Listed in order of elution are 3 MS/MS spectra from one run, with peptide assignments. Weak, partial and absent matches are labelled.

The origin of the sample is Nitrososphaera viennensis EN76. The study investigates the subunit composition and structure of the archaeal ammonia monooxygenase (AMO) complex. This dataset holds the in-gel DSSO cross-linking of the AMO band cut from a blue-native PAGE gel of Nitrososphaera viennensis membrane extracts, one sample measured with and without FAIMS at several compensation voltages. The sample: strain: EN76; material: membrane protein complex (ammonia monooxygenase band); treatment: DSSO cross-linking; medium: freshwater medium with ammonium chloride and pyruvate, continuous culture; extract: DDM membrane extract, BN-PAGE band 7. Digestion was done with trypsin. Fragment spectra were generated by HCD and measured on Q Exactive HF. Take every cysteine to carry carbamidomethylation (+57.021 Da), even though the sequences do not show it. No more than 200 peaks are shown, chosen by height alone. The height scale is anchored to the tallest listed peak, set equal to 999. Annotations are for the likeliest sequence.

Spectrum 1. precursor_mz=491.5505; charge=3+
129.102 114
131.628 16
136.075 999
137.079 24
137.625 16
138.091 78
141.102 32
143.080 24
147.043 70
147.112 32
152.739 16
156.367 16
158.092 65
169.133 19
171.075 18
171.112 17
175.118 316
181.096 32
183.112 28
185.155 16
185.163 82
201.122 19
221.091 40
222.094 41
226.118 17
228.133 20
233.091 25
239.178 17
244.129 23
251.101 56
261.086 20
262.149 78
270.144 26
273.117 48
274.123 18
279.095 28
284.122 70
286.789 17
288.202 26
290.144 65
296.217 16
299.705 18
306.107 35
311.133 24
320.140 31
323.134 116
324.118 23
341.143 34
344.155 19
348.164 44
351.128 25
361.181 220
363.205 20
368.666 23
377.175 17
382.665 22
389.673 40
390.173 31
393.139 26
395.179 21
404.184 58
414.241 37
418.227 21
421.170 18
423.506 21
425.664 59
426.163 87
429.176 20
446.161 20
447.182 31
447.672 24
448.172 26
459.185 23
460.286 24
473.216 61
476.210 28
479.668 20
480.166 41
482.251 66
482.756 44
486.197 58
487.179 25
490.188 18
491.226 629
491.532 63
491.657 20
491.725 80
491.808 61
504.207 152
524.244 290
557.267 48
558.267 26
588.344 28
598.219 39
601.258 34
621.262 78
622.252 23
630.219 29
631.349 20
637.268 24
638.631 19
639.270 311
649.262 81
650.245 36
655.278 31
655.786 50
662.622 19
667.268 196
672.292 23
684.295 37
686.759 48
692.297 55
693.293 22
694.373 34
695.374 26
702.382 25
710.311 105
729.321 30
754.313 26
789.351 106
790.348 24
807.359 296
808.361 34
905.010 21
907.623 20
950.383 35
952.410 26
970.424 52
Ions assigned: none
Assignment: no peptide assigned

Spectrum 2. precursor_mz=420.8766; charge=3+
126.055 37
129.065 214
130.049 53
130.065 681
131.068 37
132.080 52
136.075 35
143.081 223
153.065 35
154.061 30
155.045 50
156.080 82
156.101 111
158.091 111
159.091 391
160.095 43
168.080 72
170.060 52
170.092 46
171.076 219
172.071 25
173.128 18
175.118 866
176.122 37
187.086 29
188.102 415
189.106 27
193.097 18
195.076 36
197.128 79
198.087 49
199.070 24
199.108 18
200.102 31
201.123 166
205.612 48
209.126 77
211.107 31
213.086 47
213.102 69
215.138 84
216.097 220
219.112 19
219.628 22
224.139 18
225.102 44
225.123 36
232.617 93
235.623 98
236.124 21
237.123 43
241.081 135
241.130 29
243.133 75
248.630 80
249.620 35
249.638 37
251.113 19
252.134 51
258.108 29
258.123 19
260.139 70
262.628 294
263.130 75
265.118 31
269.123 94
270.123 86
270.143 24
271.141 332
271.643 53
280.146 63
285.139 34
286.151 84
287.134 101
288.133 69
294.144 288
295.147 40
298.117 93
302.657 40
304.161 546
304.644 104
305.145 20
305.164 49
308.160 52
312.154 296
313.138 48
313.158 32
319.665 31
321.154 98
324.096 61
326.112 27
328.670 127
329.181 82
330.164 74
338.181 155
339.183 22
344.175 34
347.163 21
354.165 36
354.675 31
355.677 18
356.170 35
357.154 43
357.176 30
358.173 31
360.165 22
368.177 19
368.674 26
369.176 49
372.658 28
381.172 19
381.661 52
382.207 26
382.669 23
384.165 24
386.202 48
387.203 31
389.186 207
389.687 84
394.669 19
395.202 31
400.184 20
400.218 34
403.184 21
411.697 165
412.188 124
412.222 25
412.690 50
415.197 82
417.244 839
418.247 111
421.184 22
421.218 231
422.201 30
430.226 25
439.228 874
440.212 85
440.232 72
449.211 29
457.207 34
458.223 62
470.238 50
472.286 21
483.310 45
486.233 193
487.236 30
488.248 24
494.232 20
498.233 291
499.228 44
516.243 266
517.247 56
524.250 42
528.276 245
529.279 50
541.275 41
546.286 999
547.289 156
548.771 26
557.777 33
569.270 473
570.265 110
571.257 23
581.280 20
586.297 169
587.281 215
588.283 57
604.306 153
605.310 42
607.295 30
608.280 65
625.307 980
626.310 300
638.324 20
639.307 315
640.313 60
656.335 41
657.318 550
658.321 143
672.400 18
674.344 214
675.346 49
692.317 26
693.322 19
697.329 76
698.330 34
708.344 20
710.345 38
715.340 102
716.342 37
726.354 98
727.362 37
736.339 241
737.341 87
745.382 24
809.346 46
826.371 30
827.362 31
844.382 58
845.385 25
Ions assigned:
- y1, 175.118
- y2, 304.161
- y3, 417.244
- y3^2, 209.126
- y4, 546.286
- y5, 674.344
- y6, 745.382
- b2, 330.164
- b3, 516.243
- b4, 587.281
- b4^2, 294.144
- b5, 715.340
- b5^2, 358.173
- b6, 844.382
- y1-17, 158.091
- y2-18, 286.151
- y2-17, 287.134
- y3-17, 400.218
- y4-18, 528.276
- y5-18, 656.335
- y5-17, 657.318
- y5-18^2, 328.670
- y8-17^2, 557.777
- b2-18, 312.154
- b2-17, 313.138
- b3-18, 498.233
- b3-18^2, 249.620
- b4-18, 569.270
- b4-18^2, 285.139
- b5-18, 697.329
- b6-18, 826.371
- b6-17, 827.362
- a3, 488.248
- internal AQ, 200.102
- internal EL-28, 215.138
- internal EL-18, 225.123
- internal EL, 243.133
- internal QE, 258.108
- internal WA, 258.123
- internal K[Lactyl]W, 387.203
- internal K[Lactyl]WAQ, 586.297
- imm(W), 159.091
- imm(W) 13C, 160.095
- y1 13C, 176.122
- y2 13C, 305.164
- b2-18 13C, 313.158
- y3 13C, 418.247
- b3 13C, 517.247
- y4-18 13C, 529.279
- y4 13C, 547.289
- b4 13C, 588.283
- y5-17 13C, 658.321
- y5 13C, 675.346
- b5-18 13C, 698.330
- b5 13C, 716.342
- b6 13C, 845.385
Assignment: EK[Lactyl]WAQELER (moderate, 65%)

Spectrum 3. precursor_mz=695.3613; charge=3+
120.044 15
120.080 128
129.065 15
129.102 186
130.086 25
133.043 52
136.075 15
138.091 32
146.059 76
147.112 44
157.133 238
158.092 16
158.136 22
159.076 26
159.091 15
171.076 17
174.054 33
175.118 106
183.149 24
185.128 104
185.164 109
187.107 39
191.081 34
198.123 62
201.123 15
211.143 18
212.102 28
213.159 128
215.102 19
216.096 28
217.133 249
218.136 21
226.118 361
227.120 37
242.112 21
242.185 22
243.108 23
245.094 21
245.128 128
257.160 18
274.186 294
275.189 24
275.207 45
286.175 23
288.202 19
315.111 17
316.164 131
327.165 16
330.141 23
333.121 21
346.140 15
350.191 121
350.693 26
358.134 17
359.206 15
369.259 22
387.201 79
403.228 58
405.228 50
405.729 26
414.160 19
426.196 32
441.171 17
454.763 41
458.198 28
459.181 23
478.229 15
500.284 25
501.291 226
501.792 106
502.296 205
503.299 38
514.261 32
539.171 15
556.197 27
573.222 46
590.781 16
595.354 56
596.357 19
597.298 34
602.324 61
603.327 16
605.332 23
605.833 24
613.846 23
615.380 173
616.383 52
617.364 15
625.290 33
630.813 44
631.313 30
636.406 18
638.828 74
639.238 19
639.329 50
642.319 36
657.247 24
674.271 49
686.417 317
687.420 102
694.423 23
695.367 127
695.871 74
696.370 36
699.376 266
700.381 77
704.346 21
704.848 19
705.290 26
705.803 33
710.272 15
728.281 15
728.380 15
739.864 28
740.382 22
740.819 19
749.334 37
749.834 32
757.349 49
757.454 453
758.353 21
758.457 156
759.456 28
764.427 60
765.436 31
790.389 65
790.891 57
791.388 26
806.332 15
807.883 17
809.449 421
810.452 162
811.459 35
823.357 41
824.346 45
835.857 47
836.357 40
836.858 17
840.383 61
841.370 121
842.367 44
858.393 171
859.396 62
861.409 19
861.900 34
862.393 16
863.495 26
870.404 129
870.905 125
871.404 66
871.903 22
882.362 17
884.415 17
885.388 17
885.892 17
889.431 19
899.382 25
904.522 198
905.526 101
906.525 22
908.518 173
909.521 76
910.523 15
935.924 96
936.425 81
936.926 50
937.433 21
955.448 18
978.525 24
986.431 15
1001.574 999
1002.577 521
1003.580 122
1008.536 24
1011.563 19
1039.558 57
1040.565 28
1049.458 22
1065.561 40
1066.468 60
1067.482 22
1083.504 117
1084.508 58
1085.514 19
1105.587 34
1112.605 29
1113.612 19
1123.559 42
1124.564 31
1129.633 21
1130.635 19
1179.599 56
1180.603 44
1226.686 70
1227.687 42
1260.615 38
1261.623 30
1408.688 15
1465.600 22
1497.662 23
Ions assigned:
- y1, 175.118
- y2, 274.186
- y3, 403.228
- y5, 615.380
- y6, 686.417
- y7, 757.454
- y8, 904.522
- y9, 1001.574
- y9^2, 501.291
- y10, 1129.633
- y11, 1226.686
- y11^2, 613.846
- b2, 185.128
- b3, 286.175
- b5, 514.261
- b6, 642.319
- b7, 757.349
- b8, 858.393
- b9, 955.448
- b10, 1083.504
- y1-17, 158.092
- y2-17, 257.160
- y10-17, 1112.605
- y11-17^2, 605.332
- b6-17, 625.290
- b8-18, 840.383
- b8-17, 841.370
- b10-17, 1066.468
- a2, 157.133
- internal IV-28, 185.164
- internal PQ-28, 198.123
- internal IV, 213.159
- internal TN, 216.096
- internal PF-28, 217.133
- internal PQ, 226.118
- internal NQ, 243.108
- internal PF, 245.128
- internal PFA, 316.164
- internal TPQ, 327.165
- internal TNN, 330.141
- internal NQD, 358.134
- internal PFAA, 387.201
- internal TNNQ, 458.198
- internal NQDT, 459.181
- internal PFAAI, 500.284
- imm(F), 120.080
- a2 13C, 158.136
- internal PF-28 13C, 218.136
- internal PQ 13C, 227.120
- y2 13C, 275.189
- y9^2 13C, 501.792
- y11-17^2 13C, 605.833
- y5 13C, 616.383
- y6 13C, 687.420
- b7 13C, 758.353
- y7 13C, 758.457
- y7 13C2, 759.456
- b8-17 13C, 842.367
- b8 13C, 859.396
- y8 13C, 905.526
- y8 13C2, 906.525
- y9 13C, 1002.577
- y9 13C2, 1003.580
- b10 13C, 1084.508
- b10 13C2, 1085.514
- y10-17 13C, 1113.612
- y10 13C, 1130.635
- y11 13C, 1227.687
Assignment: AITNNQDTPQPFAAIVEVR (very strong, 99%)
Mods: none
Calculated monoisotopic mass: 2083.0698 Da
Matched intensity: 56%
Backbone bonds with an ion: 15 of 18